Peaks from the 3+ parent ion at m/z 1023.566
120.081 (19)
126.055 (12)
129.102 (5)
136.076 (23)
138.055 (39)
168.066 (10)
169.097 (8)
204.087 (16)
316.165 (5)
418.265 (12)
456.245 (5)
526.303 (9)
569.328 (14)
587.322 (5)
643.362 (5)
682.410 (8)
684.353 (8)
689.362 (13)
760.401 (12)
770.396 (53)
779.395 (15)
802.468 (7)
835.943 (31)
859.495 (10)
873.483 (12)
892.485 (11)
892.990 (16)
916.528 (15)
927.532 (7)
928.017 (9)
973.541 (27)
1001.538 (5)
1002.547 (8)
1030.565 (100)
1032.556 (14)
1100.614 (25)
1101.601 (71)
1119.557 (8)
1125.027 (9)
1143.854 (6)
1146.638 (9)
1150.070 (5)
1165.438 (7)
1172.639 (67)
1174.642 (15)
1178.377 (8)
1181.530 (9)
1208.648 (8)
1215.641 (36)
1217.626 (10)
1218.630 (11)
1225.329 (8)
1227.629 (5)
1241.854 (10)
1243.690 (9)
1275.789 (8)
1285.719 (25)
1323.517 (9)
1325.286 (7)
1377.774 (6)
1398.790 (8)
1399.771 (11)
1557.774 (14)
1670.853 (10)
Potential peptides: {"APFPLYALQVDPSTGLLIAAGGGGAAKTGIKN": "98%"}
Elemental formula: C140H226N36O41
Matched intensity: 56%
Protein: Guanine nucleotide-exchange factor SEC12 (PREB, Q9HCU5)
Species: Homo sapiens
Observed mass: 3067.676 Da
Order not fixed by the main ion series: A1-P2, P4-L5, P12-G15, A25-N32
Assigned peaks:
imm F 120.081
imm Y 136.076
b2 169.097
b3 316.165
internal-LQVD 456.245
b5 526.303
internal-PSTGLL 569.328
y15++ 643.362
b6 689.362
b7 760.401
y8 802.468
y9 859.495
b8 873.483
y10 916.528
y21++ 927.532
y11 973.541
b9 1001.538
y12 1030.565
b10 1100.614
y13 1101.601
y25-NH3++ 1146.638
y14 1172.639
b11 1215.641
y15 1285.719
y16 1398.790
b15 1557.774
b16 1670.853

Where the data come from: Sample organism: Homo sapiens. Recorded for this sample: extract: K-GG peptide immunoprecipitation; dose: 5 mg protein input. Fragment ions were generated by HCD.